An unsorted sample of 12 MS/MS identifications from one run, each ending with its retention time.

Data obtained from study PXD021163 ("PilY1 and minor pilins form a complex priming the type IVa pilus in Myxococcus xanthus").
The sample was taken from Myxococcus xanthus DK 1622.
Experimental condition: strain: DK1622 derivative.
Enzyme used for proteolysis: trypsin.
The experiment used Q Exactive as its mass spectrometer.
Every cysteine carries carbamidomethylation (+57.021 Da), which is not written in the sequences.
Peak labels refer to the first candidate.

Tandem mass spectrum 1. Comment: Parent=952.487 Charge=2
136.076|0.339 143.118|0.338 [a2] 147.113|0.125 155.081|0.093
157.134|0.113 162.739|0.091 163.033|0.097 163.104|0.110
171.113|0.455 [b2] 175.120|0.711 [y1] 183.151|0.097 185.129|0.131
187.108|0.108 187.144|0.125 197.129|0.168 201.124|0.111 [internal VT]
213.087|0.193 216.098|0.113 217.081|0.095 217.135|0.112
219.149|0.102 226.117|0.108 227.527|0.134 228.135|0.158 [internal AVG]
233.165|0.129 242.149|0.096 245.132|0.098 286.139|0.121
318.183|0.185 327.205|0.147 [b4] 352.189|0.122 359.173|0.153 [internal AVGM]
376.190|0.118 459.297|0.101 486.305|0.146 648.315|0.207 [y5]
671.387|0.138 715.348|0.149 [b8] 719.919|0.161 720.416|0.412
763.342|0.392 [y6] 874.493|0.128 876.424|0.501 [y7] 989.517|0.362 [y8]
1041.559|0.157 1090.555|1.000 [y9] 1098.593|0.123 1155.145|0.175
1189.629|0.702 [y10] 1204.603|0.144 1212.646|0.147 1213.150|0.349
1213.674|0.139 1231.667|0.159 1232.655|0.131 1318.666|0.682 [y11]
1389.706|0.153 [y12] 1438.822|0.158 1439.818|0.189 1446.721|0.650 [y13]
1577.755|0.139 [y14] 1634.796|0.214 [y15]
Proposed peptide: VAVGMGAEVTIIDVNMER
ID confidence: 99%
Elution time: 108.1 minutes

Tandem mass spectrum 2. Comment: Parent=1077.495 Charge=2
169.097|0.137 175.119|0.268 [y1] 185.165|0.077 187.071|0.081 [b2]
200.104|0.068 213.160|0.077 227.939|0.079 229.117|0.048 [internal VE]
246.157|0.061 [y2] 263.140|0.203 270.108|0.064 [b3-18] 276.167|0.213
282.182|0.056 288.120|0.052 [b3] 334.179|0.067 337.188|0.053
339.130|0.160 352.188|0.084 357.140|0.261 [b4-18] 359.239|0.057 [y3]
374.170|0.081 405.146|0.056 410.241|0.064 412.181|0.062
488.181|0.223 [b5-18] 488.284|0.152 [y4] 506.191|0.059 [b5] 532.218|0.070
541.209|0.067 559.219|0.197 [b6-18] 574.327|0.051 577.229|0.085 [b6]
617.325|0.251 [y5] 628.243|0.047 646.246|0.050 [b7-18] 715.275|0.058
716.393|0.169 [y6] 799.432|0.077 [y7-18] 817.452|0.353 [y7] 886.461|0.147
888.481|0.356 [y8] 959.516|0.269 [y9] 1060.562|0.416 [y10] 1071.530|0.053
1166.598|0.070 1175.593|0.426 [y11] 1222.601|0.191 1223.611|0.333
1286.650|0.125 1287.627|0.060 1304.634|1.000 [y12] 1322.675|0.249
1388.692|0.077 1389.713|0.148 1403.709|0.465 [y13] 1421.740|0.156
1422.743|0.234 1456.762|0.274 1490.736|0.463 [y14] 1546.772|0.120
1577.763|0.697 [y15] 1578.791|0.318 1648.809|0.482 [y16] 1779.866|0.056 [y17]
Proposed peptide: DATSMASSVEDTAATVEELAR
ID confidence: 99%
Elution time: 98.1 minutes

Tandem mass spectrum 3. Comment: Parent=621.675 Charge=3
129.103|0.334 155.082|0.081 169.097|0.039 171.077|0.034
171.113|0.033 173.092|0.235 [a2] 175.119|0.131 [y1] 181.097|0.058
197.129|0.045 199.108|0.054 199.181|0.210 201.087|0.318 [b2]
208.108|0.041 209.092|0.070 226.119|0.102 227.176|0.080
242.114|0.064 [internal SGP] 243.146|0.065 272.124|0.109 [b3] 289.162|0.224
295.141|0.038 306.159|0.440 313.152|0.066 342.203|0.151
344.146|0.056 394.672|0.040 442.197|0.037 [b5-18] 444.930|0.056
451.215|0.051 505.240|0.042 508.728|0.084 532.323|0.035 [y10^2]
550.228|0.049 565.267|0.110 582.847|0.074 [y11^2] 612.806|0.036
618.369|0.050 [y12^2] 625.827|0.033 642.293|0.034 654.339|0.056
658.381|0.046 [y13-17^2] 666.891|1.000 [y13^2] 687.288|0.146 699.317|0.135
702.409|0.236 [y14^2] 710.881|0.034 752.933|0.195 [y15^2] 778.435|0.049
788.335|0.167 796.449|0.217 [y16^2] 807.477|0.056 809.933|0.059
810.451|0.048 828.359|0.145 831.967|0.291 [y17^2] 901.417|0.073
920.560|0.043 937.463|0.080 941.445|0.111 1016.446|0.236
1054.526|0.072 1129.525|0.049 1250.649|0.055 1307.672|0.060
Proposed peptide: AEASTAPATSGPLPLRPAR
ID confidence: 99%
Likely co-fragmented peptide: ILDLTHEDMR, 2+, precursor 621.81. Ions: b2 227.176, y2 306.159, b3 342.203, y4 550.228, y5 687.288, y6 788.335, y7 901.417, b8 937.463, y8 1016.446, y9 1129.525
Elution time: 40.7 minutes

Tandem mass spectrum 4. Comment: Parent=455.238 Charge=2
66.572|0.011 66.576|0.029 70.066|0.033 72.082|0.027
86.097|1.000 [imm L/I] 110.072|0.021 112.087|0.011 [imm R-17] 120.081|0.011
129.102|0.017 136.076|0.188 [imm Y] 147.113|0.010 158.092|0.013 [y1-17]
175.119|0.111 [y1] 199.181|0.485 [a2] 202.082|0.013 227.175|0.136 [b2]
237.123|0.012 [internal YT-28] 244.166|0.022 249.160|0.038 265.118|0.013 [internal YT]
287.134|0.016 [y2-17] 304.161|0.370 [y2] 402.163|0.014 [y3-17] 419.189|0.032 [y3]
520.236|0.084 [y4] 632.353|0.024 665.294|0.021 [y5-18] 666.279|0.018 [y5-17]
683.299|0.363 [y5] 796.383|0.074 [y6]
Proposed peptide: LLYTDER
ID confidence: 99%
Elution time: 24.4 minutes

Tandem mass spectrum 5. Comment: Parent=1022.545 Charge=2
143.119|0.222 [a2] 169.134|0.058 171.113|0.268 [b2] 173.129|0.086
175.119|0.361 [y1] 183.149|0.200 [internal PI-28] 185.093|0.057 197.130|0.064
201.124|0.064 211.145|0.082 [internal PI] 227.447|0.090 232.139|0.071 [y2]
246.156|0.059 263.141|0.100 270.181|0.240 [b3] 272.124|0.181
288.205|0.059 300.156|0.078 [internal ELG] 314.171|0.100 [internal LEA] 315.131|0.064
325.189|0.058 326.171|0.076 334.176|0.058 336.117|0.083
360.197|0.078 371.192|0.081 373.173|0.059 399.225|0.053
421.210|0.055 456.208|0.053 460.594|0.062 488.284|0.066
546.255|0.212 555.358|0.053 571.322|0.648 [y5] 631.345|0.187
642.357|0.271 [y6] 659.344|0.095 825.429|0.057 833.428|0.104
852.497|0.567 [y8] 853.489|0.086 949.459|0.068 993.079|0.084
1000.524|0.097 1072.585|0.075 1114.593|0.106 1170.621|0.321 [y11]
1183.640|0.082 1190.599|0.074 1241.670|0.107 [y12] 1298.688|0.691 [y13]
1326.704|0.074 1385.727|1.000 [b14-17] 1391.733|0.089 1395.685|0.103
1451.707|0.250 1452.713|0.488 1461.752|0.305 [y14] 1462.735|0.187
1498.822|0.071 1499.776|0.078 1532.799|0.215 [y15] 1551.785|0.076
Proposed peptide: GLVLEAYGAGNFPIAPELGR
ID confidence: 98%
Elution time: 96.5 minutes

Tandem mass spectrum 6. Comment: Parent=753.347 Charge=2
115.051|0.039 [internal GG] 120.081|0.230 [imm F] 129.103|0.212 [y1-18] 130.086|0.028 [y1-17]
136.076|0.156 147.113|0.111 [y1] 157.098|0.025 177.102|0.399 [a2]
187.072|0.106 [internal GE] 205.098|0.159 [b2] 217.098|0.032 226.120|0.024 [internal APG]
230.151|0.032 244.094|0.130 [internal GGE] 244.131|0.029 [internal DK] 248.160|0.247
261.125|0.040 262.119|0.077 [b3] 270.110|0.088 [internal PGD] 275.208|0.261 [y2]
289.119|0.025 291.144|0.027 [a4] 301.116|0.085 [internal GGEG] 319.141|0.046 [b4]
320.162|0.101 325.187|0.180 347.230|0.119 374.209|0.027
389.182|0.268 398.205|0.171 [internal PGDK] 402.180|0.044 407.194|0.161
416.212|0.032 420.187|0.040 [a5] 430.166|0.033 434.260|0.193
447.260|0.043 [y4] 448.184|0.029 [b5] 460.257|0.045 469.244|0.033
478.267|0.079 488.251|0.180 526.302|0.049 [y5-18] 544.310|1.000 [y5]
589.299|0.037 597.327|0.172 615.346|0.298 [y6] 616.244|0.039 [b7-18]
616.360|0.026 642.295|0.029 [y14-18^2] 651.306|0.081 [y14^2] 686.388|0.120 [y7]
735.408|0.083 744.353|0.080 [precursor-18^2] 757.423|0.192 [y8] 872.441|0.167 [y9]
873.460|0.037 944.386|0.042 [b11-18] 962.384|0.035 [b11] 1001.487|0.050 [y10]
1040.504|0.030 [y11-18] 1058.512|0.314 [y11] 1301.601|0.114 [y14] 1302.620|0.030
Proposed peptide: GFGGEGEDAAAPGDKK
ID confidence: 99%
Elution time: 15.0 minutes

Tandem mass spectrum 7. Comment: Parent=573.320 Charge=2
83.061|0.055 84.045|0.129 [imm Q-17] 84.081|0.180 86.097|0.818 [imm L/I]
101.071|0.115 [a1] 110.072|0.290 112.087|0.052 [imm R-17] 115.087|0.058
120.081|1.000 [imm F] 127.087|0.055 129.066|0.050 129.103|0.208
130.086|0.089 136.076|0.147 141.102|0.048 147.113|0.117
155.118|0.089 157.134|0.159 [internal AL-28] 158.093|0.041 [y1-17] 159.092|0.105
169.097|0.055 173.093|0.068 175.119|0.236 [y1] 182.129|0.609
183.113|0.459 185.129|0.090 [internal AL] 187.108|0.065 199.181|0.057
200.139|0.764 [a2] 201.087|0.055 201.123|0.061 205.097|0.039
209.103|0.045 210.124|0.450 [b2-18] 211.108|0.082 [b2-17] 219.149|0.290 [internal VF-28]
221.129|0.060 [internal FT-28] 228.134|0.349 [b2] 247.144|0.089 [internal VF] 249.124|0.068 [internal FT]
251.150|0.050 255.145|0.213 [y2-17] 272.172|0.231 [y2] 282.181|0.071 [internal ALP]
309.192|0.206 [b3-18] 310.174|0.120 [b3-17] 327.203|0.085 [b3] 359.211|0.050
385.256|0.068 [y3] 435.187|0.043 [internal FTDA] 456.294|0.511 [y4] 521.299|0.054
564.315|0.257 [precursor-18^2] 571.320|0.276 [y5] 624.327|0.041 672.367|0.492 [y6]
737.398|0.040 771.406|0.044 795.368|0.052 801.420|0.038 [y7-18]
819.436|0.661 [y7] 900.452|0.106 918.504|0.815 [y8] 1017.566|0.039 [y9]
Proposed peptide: QVVFTDALPR
ID confidence: 99%
Elution time: 57.7 minutes

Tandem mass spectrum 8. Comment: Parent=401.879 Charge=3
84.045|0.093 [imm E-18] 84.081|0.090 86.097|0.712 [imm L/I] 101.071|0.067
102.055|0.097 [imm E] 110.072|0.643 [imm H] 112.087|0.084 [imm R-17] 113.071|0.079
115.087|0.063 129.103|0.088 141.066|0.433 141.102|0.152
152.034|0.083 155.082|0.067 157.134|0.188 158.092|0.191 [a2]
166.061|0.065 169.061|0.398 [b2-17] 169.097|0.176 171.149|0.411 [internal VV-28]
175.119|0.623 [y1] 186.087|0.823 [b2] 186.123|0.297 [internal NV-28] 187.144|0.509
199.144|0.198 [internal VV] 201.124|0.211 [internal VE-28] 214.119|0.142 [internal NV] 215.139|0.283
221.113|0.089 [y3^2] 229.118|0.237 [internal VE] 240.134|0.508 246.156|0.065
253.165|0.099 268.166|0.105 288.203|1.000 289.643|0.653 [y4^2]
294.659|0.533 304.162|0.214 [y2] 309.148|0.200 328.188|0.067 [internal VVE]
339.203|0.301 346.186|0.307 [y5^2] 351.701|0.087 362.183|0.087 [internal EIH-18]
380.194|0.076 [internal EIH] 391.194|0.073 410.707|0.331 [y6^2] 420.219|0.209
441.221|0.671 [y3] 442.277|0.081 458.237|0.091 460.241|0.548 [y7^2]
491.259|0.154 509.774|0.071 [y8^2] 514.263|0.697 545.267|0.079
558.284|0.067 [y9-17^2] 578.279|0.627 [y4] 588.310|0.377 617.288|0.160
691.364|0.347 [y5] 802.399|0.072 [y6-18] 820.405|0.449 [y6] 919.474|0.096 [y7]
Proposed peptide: ANVVEIHHER
ID confidence: 99%
Elution time: 10.3 minutes

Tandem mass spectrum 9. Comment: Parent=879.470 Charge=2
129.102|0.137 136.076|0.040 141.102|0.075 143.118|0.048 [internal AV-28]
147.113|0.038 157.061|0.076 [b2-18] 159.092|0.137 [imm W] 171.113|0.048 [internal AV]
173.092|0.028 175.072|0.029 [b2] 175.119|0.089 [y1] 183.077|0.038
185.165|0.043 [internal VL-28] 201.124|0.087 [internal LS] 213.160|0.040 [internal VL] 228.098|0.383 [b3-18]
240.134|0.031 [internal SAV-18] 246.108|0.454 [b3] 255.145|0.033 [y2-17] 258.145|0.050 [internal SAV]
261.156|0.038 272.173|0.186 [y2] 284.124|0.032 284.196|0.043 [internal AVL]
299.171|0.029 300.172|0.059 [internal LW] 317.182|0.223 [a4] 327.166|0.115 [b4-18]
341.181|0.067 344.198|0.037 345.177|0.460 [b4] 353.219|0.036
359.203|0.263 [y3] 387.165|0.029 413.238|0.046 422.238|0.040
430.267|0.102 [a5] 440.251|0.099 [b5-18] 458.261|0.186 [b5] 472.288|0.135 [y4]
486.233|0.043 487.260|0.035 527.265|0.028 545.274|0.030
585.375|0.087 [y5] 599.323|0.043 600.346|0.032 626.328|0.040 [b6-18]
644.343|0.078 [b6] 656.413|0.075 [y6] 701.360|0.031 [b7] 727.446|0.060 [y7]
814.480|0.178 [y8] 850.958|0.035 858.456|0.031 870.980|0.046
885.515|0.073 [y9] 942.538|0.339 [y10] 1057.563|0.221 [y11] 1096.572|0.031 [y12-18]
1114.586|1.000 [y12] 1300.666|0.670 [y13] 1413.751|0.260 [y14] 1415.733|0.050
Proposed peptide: SSAVLWGDGASAAILSPR
ID confidence: 90%
Elution time: 77.9 minutes

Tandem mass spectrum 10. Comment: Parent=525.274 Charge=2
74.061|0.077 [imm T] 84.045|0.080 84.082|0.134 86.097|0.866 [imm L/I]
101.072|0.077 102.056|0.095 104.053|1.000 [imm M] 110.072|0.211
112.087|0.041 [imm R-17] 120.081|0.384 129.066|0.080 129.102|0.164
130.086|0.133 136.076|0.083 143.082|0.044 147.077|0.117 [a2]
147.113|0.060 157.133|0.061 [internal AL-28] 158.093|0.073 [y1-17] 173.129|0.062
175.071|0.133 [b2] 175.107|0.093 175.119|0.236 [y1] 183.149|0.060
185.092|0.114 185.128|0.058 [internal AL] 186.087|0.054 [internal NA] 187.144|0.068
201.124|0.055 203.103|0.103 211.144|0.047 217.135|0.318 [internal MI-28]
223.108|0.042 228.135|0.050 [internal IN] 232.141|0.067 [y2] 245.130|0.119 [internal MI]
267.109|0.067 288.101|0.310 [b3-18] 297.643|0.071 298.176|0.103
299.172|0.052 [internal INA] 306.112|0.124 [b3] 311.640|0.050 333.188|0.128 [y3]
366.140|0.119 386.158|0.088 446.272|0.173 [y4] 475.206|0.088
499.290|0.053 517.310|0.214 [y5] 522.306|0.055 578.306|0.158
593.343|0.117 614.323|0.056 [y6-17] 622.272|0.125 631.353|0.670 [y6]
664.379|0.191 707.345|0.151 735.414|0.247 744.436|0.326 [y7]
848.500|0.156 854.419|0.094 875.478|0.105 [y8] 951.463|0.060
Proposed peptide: SSMINALTGR
ID confidence: 99%
Elution time: 47.8 minutes

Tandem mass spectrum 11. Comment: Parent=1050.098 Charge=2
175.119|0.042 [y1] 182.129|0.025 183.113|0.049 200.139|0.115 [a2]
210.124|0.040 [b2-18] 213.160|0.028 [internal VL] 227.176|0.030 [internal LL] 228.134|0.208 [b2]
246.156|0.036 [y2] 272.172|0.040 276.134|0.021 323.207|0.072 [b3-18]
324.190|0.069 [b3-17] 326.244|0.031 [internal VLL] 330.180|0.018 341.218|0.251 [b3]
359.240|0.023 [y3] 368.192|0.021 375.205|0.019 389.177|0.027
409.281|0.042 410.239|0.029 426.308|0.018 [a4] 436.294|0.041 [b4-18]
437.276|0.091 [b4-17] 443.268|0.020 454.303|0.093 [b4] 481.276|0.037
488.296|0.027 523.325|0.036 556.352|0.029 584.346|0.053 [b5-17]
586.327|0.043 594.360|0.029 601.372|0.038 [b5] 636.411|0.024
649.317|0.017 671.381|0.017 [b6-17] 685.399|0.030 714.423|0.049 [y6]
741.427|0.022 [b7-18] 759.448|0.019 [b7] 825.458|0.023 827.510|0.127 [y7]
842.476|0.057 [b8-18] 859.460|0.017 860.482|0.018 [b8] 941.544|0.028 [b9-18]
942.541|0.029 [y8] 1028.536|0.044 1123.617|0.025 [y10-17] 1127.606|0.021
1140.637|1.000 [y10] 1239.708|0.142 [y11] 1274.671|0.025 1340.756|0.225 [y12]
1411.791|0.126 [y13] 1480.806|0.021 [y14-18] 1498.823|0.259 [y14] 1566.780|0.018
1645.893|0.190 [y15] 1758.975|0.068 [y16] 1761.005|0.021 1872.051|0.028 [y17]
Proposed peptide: QVLLFSATVPTDIQNLIAR
ID confidence: 99%
Elution time: 114.2 minutes

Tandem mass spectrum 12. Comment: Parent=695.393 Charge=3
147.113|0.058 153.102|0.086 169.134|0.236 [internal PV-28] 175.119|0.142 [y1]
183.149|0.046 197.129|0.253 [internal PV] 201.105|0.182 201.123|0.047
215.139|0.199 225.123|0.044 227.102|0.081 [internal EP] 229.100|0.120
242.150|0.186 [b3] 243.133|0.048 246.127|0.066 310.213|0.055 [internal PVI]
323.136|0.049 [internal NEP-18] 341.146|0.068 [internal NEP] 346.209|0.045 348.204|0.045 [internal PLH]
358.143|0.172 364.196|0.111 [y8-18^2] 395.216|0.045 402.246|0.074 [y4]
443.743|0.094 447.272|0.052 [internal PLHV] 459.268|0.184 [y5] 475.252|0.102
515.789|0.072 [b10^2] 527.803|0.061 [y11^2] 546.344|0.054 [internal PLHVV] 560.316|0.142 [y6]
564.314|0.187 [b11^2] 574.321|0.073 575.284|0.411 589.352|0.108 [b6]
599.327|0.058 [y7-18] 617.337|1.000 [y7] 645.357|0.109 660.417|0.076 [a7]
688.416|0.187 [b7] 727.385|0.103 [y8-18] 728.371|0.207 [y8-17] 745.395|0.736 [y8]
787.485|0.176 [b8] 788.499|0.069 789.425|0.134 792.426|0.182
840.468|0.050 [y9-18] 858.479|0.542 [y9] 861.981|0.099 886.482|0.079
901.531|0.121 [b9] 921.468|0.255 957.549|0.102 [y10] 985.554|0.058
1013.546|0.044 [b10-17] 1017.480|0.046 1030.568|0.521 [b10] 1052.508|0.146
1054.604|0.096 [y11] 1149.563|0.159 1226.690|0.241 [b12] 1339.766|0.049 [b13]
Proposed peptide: AGLPLHVVNEPVIQGTGGGIR
ID confidence: 99%
Elution time: 66.0 minutes